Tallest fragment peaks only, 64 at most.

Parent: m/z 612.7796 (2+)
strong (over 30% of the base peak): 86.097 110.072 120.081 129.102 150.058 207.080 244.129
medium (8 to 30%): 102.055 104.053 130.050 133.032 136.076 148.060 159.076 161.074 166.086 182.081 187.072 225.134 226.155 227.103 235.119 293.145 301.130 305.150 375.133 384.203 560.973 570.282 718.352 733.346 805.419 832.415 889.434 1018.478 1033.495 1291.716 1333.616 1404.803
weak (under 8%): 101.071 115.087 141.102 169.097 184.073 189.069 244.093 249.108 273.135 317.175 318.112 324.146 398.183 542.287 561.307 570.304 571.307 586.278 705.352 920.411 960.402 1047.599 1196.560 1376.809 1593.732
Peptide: FVHWYVGEGM, probability 99%
Modifications: none
Theoretical neutral mass: 1223.5434 Da
Error: +1.0 ppm
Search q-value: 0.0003
Interpreted peaks:
y2: 207.080
y1: 150.058
Imm-H: 110.072
Imm-F: 120.081
b3: 384.203
Imm-Y: 136.076
Imm-M: 104.053
b5: 733.346
b6: 832.415
b4: 570.282
Imm-E: 102.055
y4-H2O: 375.133
b7: 889.434
b8: 1018.478
a4: 542.287
a5: 705.352
int. GEG: 244.093
int. VHWY: 586.278
y2-H2O: 189.069
y3-H2O: 318.112
y8-H2O: 960.402

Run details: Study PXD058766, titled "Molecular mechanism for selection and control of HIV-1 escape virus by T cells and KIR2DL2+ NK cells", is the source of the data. The study's record names Homo sapiens and Human immunodeficiency virus 1. HLA class I-peptide complexes immunoprecipitated with W6/32 from infected cells, acid-eluted, RP-HPLC pre-fractionated into odd/even pools; nanoLC C18 60 min gradient, Q Exactive HF-X DDA, HCD. Sample conditions: strain: CD4.221-C*12:02; material: B lymphoblastoid cells; treatment: HIV-1 NL4-3 PolV472A infection; genotype: virus Pol V472A mutant; time: 3 days post infection; extract: HLA class I peptides (W6/32 immunoprecipitation); fraction: even fraction pool. Note that the peptides were measured with no protease digestion.